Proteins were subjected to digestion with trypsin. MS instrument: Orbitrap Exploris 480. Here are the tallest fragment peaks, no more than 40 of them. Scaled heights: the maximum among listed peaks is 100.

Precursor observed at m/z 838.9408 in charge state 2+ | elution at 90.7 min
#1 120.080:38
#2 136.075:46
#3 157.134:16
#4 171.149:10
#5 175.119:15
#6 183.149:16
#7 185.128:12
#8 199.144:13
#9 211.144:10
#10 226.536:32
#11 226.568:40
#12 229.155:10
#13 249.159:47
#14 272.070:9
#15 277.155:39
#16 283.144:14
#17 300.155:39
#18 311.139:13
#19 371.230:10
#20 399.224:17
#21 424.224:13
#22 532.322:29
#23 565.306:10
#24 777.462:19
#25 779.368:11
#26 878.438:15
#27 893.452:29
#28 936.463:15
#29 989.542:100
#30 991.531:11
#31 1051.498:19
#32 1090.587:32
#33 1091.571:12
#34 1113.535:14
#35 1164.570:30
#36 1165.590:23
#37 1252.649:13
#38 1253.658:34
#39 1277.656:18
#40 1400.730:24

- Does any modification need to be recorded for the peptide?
  No, none to report.

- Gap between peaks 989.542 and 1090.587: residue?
  Spacing 101.045 -> threonine (T), residue mass 101.048.

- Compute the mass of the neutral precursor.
  A neutral mass of 1675.867 Da follows from (m/z − 1.00728) × 2.

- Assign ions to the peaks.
  175.119,y1
565.306,y4
777.462,y6
989.542,y8
1090.587,y9
1253.658,y10
1400.730,y11
277.155,b2
424.224,b3
249.159,a2
171.149,internal-VV-CO
199.144,internal-VV
283.144,internal-YF-CO
311.139,internal-YF
120.080,Imm-F
136.075,Imm-Y

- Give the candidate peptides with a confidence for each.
  IYFYTPDIVVYQR
Posterior probability: 0.99
Next best: n/a

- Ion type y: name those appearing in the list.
  y1, y4, y6, y8, y9, y10 and y11.